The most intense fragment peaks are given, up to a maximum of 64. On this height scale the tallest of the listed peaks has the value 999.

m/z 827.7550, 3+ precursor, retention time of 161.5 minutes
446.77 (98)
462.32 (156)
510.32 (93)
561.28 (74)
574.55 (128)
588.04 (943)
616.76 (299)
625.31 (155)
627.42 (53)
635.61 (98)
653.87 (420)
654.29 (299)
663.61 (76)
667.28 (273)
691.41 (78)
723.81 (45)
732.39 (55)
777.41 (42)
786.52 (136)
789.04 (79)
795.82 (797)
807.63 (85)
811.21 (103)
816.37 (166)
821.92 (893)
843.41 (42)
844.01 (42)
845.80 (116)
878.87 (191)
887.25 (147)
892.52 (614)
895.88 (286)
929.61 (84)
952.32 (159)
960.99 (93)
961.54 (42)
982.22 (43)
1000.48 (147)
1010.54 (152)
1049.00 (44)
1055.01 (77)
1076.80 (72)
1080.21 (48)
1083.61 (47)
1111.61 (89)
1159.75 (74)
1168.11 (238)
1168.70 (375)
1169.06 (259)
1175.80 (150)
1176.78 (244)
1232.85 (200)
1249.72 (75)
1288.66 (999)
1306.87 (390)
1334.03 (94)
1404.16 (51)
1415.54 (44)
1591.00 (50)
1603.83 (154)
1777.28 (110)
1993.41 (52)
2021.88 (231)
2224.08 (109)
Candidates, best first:
* HETPLLSQLETGPWPSFVSDIK - 99%
Mods: none
Chemical formula: C114H173N27O35
Calculated monoisotopic mass: 2480.2587 Da
Matched intensity: 52%
Backbone bonds with an ion: 10 of 21
Source protein: Sulfite reductase, dissimilatory-type, subunit alpha (dsrA, A0A975GRQ8)
Protein positions: 4-25
Organism: Desulfonema magnum
Precursor neutral mass: 2480.243 Da
Stretches of unproven order: H1-L6, S7-L9, P13-W14, P15-F17, S19-D20
Labelled peaks:
446.77 (98) [y8^2]
462.32 (156) [y4]
510.32 (93) [b9^2]
561.28 (74) [unassigned]
574.55 (128) [unassigned]
588.04 (943) [unassigned]
616.76 (299) [b11-H2O^2 or y11^2]
625.31 (155) [b11^2]
627.42 (53) [unassigned]
635.61 (98) [unassigned]
653.87 (420) [b12^2]
654.29 (299) [unassigned]
663.61 (76) [a6]
667.28 (273) [y12^2]
691.41 (78) [unassigned]
723.81 (45) [unassigned]
732.39 (55) [unassigned]
777.41 (42) [unassigned]
786.52 (136) [b14-H2O^2]
789.04 (79) [unassigned]
795.82 (797) [b14^2 or y7]
807.63 (85) [unassigned]
811.21 (103) [unassigned]
816.37 (166) [unassigned]
821.92 (893) [precursor-H2O^3]
843.41 (42) [unassigned]
844.01 (42) [unassigned]
845.80 (116) [unassigned]
878.87 (191) [b16-H2O^2]
887.25 (147) [unassigned]
892.52 (614) [y8]
895.88 (286) [y16^2]
929.61 (84) [unassigned]
952.32 (159) [b17-H2O^2]
960.99 (93) [b17^2]
961.54 (42) [unassigned]
982.22 (43) [unassigned]
1000.48 (147) [y18-H2O^2]
1010.54 (152) [b18^2]
1049.00 (44) [unassigned]
1055.01 (77) [unassigned]
1076.80 (72) [unassigned]
1080.21 (48) [unassigned]
1083.61 (47) [unassigned]
1111.61 (89) [b20^2]
1159.75 (74) [unassigned]
1168.11 (238) [b21^2]
1168.70 (375) [unassigned]
1169.06 (259) [unassigned]
1175.80 (150) [y10]
1176.78 (244) [unassigned]
1232.85 (200) [y11]
1249.72 (75) [b11]
1288.66 (999) [unassigned]
1306.87 (390) [b12]
1334.03 (94) [y12]
1404.16 (51) [unassigned]
1415.54 (44) [unassigned]
1591.00 (50) [unassigned]
1603.83 (154) [unassigned]
1777.28 (110) [unassigned]
1993.41 (52) [unassigned]
2021.88 (231) [unassigned]
2224.08 (109) [unassigned]

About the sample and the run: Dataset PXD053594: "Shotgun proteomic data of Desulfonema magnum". The biological material was derived from Desulfonema magnum str. Montpellier. Sample conditions: material: cells; medium: propionate; extract: whole-cell lysate, in-solution tryptic digest (shotgun). The peptides result from digestion with trypsin. The measurements were made on Bruker Daltonics amaZon series. Fragments were measured at unit resolution, so match them within 0.5 m/z.